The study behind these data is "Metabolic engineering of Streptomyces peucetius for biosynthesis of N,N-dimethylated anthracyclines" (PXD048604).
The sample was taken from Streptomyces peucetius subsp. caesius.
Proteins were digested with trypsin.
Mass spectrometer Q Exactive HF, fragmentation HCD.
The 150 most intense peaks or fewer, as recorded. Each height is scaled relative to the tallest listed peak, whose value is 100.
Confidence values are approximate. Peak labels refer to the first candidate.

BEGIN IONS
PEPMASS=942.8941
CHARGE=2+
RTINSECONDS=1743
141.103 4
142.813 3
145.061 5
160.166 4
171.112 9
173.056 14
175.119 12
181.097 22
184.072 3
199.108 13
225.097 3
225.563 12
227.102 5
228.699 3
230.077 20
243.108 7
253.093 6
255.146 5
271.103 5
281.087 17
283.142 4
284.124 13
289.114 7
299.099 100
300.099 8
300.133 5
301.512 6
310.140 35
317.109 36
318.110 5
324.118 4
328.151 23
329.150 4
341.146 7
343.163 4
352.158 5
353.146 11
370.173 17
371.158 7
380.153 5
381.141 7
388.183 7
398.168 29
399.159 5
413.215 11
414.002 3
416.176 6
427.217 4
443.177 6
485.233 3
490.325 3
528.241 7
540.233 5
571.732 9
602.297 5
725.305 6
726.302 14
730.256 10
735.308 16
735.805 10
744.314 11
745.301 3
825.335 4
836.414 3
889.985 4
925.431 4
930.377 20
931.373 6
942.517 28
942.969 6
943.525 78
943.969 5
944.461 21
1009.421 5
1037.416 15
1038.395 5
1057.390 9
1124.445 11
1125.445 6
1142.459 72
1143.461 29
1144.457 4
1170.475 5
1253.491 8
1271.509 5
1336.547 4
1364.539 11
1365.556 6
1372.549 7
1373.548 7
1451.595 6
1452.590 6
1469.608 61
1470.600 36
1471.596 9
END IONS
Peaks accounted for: y2 +HS 243.11 | y3 +G 300.13 | y4 +L 413.22 | y5 +D 528.24 | y7 +SE 744.31 | y9 +GE 930.38 | y11 +PD 1142.46 | y11^2+ 571.73 | y12 +E 1271.51 | y13 +T 1372.55 | y14 +P 1469.61 | y14^2+ 735.31 | b2 +DG 173.06 | b3 +G 230.08 | b4 +S 317.11 | b5 +V 416.18 | y2-H2O 225.10 | y7-H2O 726.30 | y11-H2O 1124.45 | y12-H2O 1253.49 | y14-H2O 1451.60 | b4-H2O 299.10 | b5-H2O 398.17 | b8-H2O 725.31 | a2 145.06 | a4 289.11 | a5 388.18 | internal-LG 171.11 | internal-PT-H2O 181.10 | internal-PT 199.11 | internal-EP 227.10 | internal-PTE-H2O 310.14 | internal-PTE 328.15 | internal-VPTE 427.22 | internal-TEPD 443.18 | internal-PTEPD 540.23 | b4-H2O isotope 300.10 | b4 isotope 318.11 | y14^2+ isotope 735.81 | y9 isotope 931.37 | y11-H2O isotope 1125.45 | y11 isotope 1143.46 | y11 2nd isotope 1144.46 | y13 isotope 1373.55 | y14-H2O isotope 1452.59 | y14 isotope 1470.60 | y14 2nd isotope 1471.60
ID: DGGSVPTEPDGESEDLGHS
Reliability: near certain, 99%
Calculated monoisotopic mass: 1883.7657 Da | Precursor mass error: +4.2 ppm | Share of listed intensity explained: 65% | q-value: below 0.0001 | Observed mass: 1883.774 Da | Order taken from the database: D1-G2, P9-D10, G11-E12, S13-E14, H18-S19